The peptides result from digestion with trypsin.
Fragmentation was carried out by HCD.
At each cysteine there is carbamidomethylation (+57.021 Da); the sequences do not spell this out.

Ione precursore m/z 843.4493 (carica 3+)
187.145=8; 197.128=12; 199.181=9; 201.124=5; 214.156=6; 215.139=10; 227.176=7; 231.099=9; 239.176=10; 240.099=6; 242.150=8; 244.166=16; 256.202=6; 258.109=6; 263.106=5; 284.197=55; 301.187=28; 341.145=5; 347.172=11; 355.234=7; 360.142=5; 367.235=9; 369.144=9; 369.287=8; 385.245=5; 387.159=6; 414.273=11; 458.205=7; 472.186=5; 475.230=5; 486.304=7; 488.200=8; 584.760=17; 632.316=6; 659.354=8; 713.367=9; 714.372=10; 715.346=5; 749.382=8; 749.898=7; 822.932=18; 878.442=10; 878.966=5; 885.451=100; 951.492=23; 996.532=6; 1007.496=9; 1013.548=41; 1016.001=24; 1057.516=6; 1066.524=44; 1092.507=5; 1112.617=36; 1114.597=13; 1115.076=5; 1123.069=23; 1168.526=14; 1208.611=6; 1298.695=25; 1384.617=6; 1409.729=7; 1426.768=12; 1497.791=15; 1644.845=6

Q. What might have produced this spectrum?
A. LGILTEEQFAQWVKPENMLGPK
ID confidence: very high, 99%
Other contenders: none close

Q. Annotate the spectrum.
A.
187.15 internal-LT-CO
197.13 internal-LT-H2O
199.18 internal-IL-CO
215.14 internal-LT
227.18 internal-IL
231.10 internal-TE
240.10 internal-EQ-H2O
244.17 y2
256.20 a3
258.11 internal-EQ
284.20 b3
301.19 y3
341.15 internal-PEN
347.17 internal-QFA
360.14 internal-TEE
385.25 internal-GILT
414.27 y4
472.19 internal-PENM
475.23 internal-QFAQ
488.20 internal-TEEQ
659.35 y6
822.93 y14++
878.44 y15-NH3++
885.45 y8
951.49 y16++
996.53 y9-NH3
1007.50 y17-NH3++
1013.55 y9
1016.00 y17++
1057.52 y18-H2O++
1066.52 y18++
1112.62 y10
1123.07 y19++
1298.70 y11
1409.73 y12-NH3
1426.77 y12
1497.79 y13
1644.85 y14

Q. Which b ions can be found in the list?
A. b3.

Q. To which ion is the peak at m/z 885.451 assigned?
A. m/z 885.451 is assigned as y8, that is, the last 8 residues (PENMLGPK), charge 1+.